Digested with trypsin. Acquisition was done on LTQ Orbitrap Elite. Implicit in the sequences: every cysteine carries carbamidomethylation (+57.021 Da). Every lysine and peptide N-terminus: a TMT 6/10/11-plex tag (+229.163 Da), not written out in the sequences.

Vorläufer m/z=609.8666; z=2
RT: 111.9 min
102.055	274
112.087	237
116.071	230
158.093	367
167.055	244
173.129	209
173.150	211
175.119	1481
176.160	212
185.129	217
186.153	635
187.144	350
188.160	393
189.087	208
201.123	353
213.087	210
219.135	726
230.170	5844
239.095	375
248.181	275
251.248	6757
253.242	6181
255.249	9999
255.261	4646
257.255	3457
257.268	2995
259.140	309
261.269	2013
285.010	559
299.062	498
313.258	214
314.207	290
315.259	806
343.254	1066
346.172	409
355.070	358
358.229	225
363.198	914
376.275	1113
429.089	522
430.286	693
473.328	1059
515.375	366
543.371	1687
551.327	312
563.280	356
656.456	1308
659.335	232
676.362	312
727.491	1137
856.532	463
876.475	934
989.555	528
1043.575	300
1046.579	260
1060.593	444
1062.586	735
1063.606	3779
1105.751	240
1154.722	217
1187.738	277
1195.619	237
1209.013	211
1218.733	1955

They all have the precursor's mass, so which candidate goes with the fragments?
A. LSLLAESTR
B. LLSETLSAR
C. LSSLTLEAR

(A)
How many b and y ions does each candidate match? 11 for A, 5 for B and 4 for C.

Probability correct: 99%
Identified fragments: 230.170 is tag ion | 1218.733 is prec | 543.371 is b3 | 175.119 is y1 | 656.456 is b4 | 727.491 is b5 | 343.254 is b1 | 876.475 is y8 | 363.198 is y3 | 315.259 is a1 | 430.286 is b2 | 856.532 is b6 | 346.172 is y3-NH3 | 158.093 is y1-NH3 | 515.375 is a3 | 563.280 is y5 | 676.362 is y6 | 259.140 is y2-NH3 | 102.055 is Imm-E | 112.087 is Imm-R-NH3 | 659.335 is y6-NH3